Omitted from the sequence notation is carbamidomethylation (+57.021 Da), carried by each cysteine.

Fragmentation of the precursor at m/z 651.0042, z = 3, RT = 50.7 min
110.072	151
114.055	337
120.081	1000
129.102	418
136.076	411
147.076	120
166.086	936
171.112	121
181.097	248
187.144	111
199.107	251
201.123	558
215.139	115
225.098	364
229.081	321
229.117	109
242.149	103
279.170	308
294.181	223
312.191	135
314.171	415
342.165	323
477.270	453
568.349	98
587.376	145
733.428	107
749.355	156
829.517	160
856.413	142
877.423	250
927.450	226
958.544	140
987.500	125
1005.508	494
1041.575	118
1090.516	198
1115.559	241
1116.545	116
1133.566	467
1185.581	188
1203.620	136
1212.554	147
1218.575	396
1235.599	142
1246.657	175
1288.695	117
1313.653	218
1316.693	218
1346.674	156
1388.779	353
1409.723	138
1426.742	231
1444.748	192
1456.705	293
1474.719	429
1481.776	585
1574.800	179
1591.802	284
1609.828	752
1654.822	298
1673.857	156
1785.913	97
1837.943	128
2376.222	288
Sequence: (ac)-ADIQTERAYQKQPTIF, probability 0.99
Theoretical neutral mass: 1949.9847 Da; Error: +3.1 ppm; Explained intensity: 60%; Backbone bonds with an ion: 12 of 15; Neutral mass: 1949.991 Da; Order not shown by the fragments: T5-R7, P13-T14
What each peak is:
166.086: y1
279.170: y2
477.270: y4
733.428: y6
1481.776: y12
1609.828: y13
1837.943: y15
114.055: b1
229.081: b2
342.165: b3
856.413: b7
927.450: b8
1090.516: b9
1218.575: b10
1346.674: b11
1474.719: b12
1785.913: b15
1456.705: b12-H2O
1654.822: b14-H2O
314.171: a3
171.112: int. PT-CO
181.097: int. PT-H2O
187.144: int. TI-CO
199.107: int. PT
201.123: int. DI-CO
215.139: int. TI
229.117: int. DI
242.149: int. IQ
294.181: int. PTI-H2O
312.191: int. PTI
120.081: immonium F
136.076: immonium Y

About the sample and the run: Sample: Mus musculus. The peptides were measured without protease digestion. The instrument used was Q Exactive.